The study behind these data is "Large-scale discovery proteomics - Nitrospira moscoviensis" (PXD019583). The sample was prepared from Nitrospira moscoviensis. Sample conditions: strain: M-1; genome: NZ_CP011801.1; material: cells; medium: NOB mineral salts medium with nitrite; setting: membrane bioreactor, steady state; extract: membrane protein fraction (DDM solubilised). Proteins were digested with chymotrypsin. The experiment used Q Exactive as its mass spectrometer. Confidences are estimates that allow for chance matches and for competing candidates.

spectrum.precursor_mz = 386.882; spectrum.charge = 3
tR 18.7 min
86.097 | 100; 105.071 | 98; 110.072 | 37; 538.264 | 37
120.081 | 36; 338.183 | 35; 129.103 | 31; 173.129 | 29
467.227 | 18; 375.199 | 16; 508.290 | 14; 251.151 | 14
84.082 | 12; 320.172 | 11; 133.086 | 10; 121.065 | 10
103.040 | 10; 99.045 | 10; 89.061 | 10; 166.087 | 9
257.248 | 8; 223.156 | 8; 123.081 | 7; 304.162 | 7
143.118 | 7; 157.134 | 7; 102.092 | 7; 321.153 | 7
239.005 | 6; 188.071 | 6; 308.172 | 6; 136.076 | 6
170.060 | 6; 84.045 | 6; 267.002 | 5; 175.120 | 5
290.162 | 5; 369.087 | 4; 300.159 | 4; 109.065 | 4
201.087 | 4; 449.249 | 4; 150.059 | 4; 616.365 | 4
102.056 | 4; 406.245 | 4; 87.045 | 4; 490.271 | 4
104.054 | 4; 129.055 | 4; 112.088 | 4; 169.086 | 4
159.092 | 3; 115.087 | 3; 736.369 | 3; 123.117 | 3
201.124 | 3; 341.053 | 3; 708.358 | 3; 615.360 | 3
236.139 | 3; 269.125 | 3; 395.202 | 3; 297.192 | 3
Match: SIHIGIAERY
Confidence in the match: 99%
Next best: none in contention
Modified residues: none
Intensity explained: 45%
Bonds covered: 5 of 9
Fragment assignments: y3 +ERY (467.227) | y4 +A (538.264) | b2 +SI (201.124) | b3 +H (338.183) | b5 +IG (508.290) | y2-NH3 (321.153) | b3-H2O (320.172) | a2 (173.129) | internal AE (201.087) | internal IH-CO (223.156) | internal IH (251.151) | internal HIG (308.172) | imm E-H2O (84.045) | imm L/I (86.097) | imm E (102.056) | imm H (110.072) | imm R-NH3 (112.088) | imm Y (136.076)